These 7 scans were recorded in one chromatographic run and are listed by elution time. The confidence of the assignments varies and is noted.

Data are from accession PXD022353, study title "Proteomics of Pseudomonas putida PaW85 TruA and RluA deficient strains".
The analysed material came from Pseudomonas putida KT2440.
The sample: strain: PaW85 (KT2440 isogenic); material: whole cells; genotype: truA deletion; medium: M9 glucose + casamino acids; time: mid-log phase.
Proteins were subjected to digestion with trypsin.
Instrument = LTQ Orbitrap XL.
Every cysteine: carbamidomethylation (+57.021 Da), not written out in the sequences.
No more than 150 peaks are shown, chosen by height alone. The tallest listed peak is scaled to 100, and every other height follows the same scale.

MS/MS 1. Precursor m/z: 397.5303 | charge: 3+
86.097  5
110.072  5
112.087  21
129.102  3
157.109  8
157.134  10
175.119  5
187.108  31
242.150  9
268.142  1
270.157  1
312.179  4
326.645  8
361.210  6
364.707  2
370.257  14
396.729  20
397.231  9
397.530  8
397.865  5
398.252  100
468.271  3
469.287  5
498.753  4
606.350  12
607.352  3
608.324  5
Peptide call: GHREGDAGVHR, probability 99%
Mods: none; Precursor mass error: -0.8 ppm; Share of listed intensity explained: 24%
Annotated peaks: 110.072 [imm(H)], 112.087 [imm(R-NH3)], 157.109 [y1-H2O], 175.119 [y1], 270.157 [y5^2], 312.179 [y2], 326.645 [b6^2], 397.530 [prec^3], 397.865 [prec^3+i], 468.271 [y4], 498.753 [y9^2]

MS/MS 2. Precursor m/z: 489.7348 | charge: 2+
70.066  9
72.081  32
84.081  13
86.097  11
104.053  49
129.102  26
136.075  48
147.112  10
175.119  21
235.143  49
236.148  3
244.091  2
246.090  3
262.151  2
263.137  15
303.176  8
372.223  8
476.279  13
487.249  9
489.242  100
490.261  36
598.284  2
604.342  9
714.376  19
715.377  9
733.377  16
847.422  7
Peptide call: MNEQTLSR, probability 99%
Mods: none; Precursor mass error: -5.1 ppm; Share of listed intensity explained: 25%
Annotated peaks: 86.097 [imm(L/I)], 104.053 [imm(M)], 175.119 [y1], 246.090 [b2], 262.151 [y2], 476.279 [y4], 604.342 [y5], 733.377 [y6], 847.422 [y7]

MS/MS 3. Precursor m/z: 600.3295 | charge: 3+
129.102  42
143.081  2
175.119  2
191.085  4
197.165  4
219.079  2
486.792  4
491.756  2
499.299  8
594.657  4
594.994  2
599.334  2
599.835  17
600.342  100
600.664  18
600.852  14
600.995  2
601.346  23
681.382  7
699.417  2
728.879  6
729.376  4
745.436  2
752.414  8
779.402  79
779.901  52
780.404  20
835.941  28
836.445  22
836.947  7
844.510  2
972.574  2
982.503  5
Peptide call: KITGSDRGDAVSLPLNR, probability 90%
Mods: none; Precursor mass error: -1.7 ppm; Share of listed intensity explained: 47%
Annotated peaks: 175.119 [y1], 499.299 [y4], 594.657 [prec-NH3^3], 594.994 [prec-NH3^3+i], 699.417 [y6], 728.879 [y14^2], 729.376 [y14^2+i], 779.402 [y15^2], 779.901 [y15^2+i], 780.404 [y15^2+2i], 835.941 [y16^2], 836.445 [y16^2+i], 836.947 [y16^2+2i]

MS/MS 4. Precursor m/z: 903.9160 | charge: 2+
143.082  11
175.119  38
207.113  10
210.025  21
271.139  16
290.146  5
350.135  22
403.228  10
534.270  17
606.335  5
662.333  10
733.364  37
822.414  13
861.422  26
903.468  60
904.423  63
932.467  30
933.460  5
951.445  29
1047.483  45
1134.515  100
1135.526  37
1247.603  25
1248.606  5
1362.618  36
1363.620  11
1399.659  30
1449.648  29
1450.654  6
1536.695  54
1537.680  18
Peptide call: AAQSSDLSDAQAQMLDR, probability 99%
Mods: none; Precursor mass error: -2.2 ppm; Share of listed intensity explained: 66%
Annotated peaks: 143.082 [b2], 175.119 [y1], 271.139 [b3], 290.146 [y2], 403.228 [y3], 534.270 [y4], 662.333 [y5], 733.364 [y6], 861.422 [y7], 932.467 [y8], 1047.483 [y9], 1134.515 [y10], 1135.526 [y10+i], 1247.603 [y11], 1248.606 [y11+i], 1362.618 [y12], 1363.620 [y12+i], 1449.648 [y13], 1450.654 [y13+i], 1536.695 [y14]

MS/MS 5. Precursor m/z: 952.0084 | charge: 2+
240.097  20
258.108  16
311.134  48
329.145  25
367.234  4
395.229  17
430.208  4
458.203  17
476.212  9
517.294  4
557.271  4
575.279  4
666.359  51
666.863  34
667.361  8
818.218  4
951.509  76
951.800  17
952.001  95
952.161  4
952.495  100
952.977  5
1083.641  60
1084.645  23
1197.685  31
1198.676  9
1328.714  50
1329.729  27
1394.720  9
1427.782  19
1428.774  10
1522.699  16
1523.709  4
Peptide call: EQAFVMNPEIKVGELAK, probability 90%
Mods: none; Precursor mass error: +5.3 ppm; Share of listed intensity explained: 68%
Annotated peaks: 240.097 [b2-H2O], 258.108 [b2], 311.134 [b3-H2O], 329.145 [b3], 458.203 [b4-H2O], 476.212 [b4], 517.294 [y5], 557.271 [b5-H2O], 575.279 [b5], 952.001 [prec^2], 952.495 [prec^2+i], 1083.641 [y10], 1084.645 [y10+i], 1197.685 [y11], 1328.714 [y12], 1329.729 [y12+i], 1427.782 [y13], 1428.774 [y13+i]

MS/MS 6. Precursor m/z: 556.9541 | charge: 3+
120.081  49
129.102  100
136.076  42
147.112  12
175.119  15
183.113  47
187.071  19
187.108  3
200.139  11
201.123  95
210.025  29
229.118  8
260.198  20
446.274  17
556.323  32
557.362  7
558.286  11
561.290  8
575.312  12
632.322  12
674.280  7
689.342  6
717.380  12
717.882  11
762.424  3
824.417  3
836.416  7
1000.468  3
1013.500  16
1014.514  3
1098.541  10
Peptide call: DLDVKYVFQEGDLK, probability 99%
Mods: none; Precursor mass error: -0.1 ppm; Share of listed intensity explained: 60%
Annotated peaks: 120.081 [imm(F)], 129.102 [y1-H2O], 136.076 [imm(Y)], 147.112 [y1], 187.071 [EG internal], 201.123 [a2], 229.118 [b2], 260.198 [y2], 561.290 [y5], 689.342 [y6], 836.416 [y7], 1098.541 [y9]

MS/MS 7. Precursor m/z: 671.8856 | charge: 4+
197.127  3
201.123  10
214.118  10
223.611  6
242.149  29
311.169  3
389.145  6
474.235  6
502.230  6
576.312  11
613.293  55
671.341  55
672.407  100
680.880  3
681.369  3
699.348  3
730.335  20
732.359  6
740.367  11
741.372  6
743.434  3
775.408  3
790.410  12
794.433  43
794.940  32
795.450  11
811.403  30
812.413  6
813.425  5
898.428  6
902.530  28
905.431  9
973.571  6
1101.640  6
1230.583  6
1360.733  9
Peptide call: TTLAVLTAAAALGAVSTAQAGATLDAVKK, probability 60%
Annotated peaks: 214.118 [AAA internal], 242.149 [ALG internal], 680.880 [y14^2], 794.433 [y17^2], 794.940 [y17^2+i], 902.530 [y9], 973.571 [y10], 1101.640 [y11], 1360.733 [y14]